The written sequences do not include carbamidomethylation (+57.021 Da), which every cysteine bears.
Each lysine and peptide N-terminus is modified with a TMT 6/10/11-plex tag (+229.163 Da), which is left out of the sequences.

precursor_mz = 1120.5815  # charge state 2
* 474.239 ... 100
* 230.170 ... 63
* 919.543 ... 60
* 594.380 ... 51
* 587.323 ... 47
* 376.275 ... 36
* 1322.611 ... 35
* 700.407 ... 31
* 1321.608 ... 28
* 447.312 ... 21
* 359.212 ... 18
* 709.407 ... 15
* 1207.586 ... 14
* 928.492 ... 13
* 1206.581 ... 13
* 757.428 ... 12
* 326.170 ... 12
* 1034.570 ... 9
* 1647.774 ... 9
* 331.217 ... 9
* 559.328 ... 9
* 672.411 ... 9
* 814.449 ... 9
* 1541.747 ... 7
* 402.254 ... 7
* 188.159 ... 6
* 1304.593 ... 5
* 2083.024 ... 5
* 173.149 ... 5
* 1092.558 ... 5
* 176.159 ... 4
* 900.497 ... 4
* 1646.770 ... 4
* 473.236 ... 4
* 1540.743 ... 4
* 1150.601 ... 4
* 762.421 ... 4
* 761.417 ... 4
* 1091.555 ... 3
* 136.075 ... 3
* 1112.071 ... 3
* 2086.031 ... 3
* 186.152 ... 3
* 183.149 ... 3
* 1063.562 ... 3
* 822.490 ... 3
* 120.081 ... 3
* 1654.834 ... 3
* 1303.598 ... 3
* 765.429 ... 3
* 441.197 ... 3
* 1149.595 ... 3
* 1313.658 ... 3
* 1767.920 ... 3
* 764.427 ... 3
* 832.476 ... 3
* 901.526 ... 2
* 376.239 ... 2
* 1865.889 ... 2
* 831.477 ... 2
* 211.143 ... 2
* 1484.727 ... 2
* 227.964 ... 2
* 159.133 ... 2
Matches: {"EDLLGGNYDDPLDFAK": "99%"}
Mods: only the fixed ones; Molecular formula: C95[13C]8H156N20[15N]2O33; Calculated mass: 2239.1414 Da; Precursor mass error: +3.1 ppm; Bond coverage: 15 of 15; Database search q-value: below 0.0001; Residues the ladder does not order: none
Peak identities:
* 474.239 ... 100 "b2"
* 230.170 ... 63 "tag ion"
* 919.543 ... 60 "y6"
* 594.380 ... 51 "y3"
* 587.323 ... 47 "b3"
* 376.275 ... 36 "y1"
* 1322.611 ... 35 "b10 isotope"
* 700.407 ... 31 "b4"
* 1321.608 ... 28 "b10"
* 447.312 ... 21 "y2"
* 359.212 ... 18 "b1"
* 709.407 ... 15 "y4"
* 1207.586 ... 14 "b9 isotope"
* 928.492 ... 13 "b7"
* 1206.581 ... 13 "b9"
* 757.428 ... 12 "b5"
* 326.170 ... 12 "internal DPL"
* 1034.570 ... 9 "y7"
* 1647.774 ... 9 "unassigned"
* 331.217 ... 9 "a1"
* 559.328 ... 9 "a3"
* 672.411 ... 9 "a4"
* 814.449 ... 9 "b6"
* 1541.747 ... 7 "unassigned"
* 402.254 ... 7 "unassigned"
* 188.159 ... 6 "unassigned"
* 1304.593 ... 5 "b10-NH3"
* 2083.024 ... 5 "unassigned"
* 173.149 ... 5 "unassigned"
* 1092.558 ... 5 "unassigned"
* 176.159 ... 4 "unassigned"
* 900.497 ... 4 "a7"
* 1646.770 ... 4 "b13"
* 473.236 ... 4 "internal PLDF"
* 1540.743 ... 4 "y12"
* 1150.601 ... 4 "y8 isotope"
* 762.421 ... 4 "unassigned"
* 761.417 ... 4 "unassigned"
* 1091.555 ... 3 "b8"
* 136.075 ... 3 "imm(Y)"
* 1112.071 ... 3 "p-NH3++"
* 2086.031 ... 3 "unassigned"
* 186.152 ... 3 "unassigned"
* 183.149 ... 3 "internal PL-CO"
* 1063.562 ... 3 "a8"
* 822.490 ... 3 "y5"
* 120.081 ... 3 "imm(F)"
* 1654.834 ... 3 "unassigned"
* 1303.598 ... 3 "b10-H2O"
* 765.429 ... 3 "unassigned"
* 441.197 ... 3 "internal DDPL"
* 1149.595 ... 3 "y8"
* 1313.658 ... 3 "unassigned"
* 1767.920 ... 3 "unassigned"
* 764.427 ... 3 "unassigned"
* 832.476 ... 3 "unassigned"
* 901.526 ... 2 "y6-H2O"
* 376.239 ... 2 "unassigned"
* 1865.889 ... 2 "unassigned"
* 831.477 ... 2 "unassigned"
* 211.143 ... 2 "internal PL"
* 1484.727 ... 2 "unassigned"
* 227.964 ... 2 "unassigned"
* 159.133 ... 2 "unassigned"

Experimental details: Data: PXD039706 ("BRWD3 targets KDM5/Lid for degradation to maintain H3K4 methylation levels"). Material from Drosophila melanogaster was analysed. Proteins were proteolysed with trypsin. The fragmentation method was HCD, and the measurements were made on Orbitrap Fusion.